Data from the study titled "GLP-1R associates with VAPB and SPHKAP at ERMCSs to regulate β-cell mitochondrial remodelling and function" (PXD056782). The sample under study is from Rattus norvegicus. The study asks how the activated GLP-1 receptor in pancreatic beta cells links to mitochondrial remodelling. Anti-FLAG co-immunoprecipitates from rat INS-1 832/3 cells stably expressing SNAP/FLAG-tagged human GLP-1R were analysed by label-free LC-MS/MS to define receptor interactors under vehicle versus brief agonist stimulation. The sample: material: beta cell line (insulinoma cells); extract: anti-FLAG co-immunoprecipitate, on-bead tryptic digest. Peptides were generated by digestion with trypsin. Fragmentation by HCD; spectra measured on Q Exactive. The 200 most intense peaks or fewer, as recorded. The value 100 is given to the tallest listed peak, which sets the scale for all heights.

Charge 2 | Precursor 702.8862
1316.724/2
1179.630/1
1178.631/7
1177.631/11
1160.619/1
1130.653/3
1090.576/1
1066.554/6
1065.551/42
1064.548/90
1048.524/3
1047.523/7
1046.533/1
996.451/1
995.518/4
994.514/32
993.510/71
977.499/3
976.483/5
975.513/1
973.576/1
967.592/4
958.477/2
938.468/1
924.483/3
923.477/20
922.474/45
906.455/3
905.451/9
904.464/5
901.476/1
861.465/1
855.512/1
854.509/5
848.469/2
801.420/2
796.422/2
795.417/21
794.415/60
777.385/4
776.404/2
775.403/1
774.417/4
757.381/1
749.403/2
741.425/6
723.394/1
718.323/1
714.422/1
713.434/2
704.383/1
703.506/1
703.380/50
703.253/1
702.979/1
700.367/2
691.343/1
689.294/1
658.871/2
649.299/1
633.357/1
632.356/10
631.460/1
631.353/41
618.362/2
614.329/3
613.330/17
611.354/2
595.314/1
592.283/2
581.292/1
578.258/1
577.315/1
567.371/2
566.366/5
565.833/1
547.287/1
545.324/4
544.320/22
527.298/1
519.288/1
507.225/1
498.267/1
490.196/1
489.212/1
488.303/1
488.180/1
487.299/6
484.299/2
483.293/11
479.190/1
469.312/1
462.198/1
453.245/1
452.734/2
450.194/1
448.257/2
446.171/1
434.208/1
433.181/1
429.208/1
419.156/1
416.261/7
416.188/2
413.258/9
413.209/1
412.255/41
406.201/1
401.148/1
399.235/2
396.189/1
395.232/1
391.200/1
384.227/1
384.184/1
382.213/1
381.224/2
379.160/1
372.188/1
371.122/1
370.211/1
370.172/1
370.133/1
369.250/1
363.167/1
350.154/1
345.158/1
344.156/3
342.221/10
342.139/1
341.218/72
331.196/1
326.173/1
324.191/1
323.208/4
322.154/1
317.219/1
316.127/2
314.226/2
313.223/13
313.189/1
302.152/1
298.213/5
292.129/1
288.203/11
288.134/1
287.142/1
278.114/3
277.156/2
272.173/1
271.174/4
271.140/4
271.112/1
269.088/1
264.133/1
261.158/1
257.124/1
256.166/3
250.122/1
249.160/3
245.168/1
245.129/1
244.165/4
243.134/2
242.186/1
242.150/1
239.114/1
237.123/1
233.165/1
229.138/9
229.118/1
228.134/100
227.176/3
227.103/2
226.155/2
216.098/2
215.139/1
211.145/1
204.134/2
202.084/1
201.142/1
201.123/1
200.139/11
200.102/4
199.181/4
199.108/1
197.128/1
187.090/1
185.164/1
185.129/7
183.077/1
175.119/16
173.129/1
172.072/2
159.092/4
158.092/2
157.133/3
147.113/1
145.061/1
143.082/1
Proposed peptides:
#1 [+43.0058]-ALIAAQYSGAQIR - 90%
Modified residues: carbamylation on the N-terminus
Chemical formula: C61H101N19O19
Calculated monoisotopic mass: 1403.7521 Da
Precursor mass error: +4.1 ppm
Backbone bonds with an ion: 11 of 12
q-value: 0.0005
Precursor neutral mass: 1403.758 Da
Stretches of unproven order: A1-L2
Peak assignments: 143.082 AA internal, 145.061 SG internal, 157.133 IA-28 internal, 158.092 y1-17, 175.119 y1, 185.129 IA internal, 199.181 LI-28 internal, 200.102 AQ internal, 200.139 a2, 201.142 a2+i, 216.098 SGA internal, 227.176 LI internal, 228.134 b2, 229.138 b2+i, 242.150 QI internal, 256.166 IAA internal, 257.124 GAQ internal, 264.133 QY-28 internal, 271.140 AAQ internal, 271.174 y2-17, 288.203 y2, 292.129 QY internal, 298.213 LIA internal, 313.189 AQI internal, 313.223 a3, 314.226 a3+i, 323.208 b3-18, 341.218 b3, 342.221 b3+i, 344.156 SGAQ internal, 345.158 SGAQ internal+i, 363.167 AQY internal, 369.250 LIAA internal, 370.211 GAQI internal, 379.160 QYS internal, 384.227 IAAQ internal, 399.235 y3-17, 412.255 b4, 413.258 b4+i, 416.261 y3, 452.734 y8-18^2, 483.293 b5, 484.299 b5+i, 487.299 y4, 488.303 y4+i, 527.298 y5-17, 544.320 y5, 545.324 y5+i, 611.354 b6, 631.353 y6, 632.356 y6+i, 633.357 y6+2i, 757.381 b7-17, 774.417 b7, 776.404 y7-18, 777.385 y7-17, 794.415 y7, 795.417 y7+i, 796.422 y7+2i, 904.464 y8-18, 905.451 y8-17, 906.455 y8-17+i, 922.474 y8, 923.477 y8+i, 924.483 y8+2i, 976.483 y9-17, 993.510 y9, 994.514 y9+i, 995.518 y9+2i, 1046.533 y10-18, 1047.523 y10-17, 1048.524 y10-17+i, 1064.548 y10, 1065.551 y10+i, 1066.554 y10+2i, 1177.631 y11, 1178.631 y11+i, 1179.630 y11+2i